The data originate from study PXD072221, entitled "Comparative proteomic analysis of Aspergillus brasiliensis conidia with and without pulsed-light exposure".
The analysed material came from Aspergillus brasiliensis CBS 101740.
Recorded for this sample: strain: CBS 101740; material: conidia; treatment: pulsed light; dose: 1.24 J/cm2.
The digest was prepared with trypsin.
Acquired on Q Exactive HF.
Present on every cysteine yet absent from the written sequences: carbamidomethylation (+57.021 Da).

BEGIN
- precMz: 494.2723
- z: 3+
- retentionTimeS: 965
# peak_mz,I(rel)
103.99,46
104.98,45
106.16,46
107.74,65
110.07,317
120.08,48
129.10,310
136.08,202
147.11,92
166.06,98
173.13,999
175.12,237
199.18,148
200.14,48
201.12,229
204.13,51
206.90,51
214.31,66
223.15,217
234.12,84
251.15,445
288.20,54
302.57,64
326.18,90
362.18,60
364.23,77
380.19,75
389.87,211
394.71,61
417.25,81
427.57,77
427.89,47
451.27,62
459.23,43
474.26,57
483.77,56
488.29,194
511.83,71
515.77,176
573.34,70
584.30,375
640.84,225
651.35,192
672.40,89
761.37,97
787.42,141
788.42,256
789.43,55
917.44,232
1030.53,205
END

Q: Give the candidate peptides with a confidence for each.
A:
#1 SILHIEHYANKR - 0.99

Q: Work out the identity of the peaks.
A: 175.12 y1, 417.25 y3, 488.29 y4, 651.35 y5, 326.18 y5²⁺, 788.42 y6, 394.71 y6²⁺, 917.44 y7, 459.23 y7²⁺, 1030.53 y8, 515.77 y8²⁺, 584.30 y9²⁺, 389.87 y9³⁺, 640.84 y10²⁺, 427.57 y10³⁺, 201.12 b2, 451.27 b4, 173.13 a2, 223.15 internal LH-CO, 251.15 internal LH, 362.18 internal HIE-H2O, 364.23 internal ILH, 380.19 internal HIE, 110.07 imm. H, 136.08 imm. Y